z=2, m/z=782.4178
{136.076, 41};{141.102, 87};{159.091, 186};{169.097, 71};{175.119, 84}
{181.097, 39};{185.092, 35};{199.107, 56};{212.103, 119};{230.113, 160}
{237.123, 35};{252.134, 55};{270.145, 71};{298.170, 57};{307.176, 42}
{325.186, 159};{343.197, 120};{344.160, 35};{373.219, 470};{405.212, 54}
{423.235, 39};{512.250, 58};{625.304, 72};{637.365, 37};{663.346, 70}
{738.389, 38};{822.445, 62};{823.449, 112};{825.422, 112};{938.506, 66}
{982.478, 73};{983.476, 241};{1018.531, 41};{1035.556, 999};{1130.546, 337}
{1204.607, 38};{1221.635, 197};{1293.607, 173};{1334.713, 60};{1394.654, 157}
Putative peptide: QTLWPLSIHDPTR (0.99)
Elemental formula: C71H110N20O20; Calculated mass: 1562.8205 Da; Error: +0.3 ppm; Share of listed intensity explained: 63%; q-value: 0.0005; Precursor neutral mass: 1562.821 Da
Matched peaks:
* 159.09 = immonium W
* 175.12 = y1
* 181.10 = int. PT-18
* 199.11 = int. PT
* 212.10 = b2-18
* 230.11 = b2
* 325.19 = b3-18
* 343.20 = b3
* 373.22 = y3
* 512.25 = b4-17
* 625.30 = y5
* 663.35 = int. PLSIHD
* 738.39 = y6
* 825.42 = y7
* 938.51 = y8
* 1018.53 = y9-17
* 1035.56 = y9
* 1204.61 = y10-17
* 1221.64 = y10
* 1334.71 = y11

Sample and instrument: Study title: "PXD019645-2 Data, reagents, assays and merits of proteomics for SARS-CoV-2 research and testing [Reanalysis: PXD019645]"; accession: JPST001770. Protease used: trypsin. Data acquired on Orbitrap Fusion Lumos.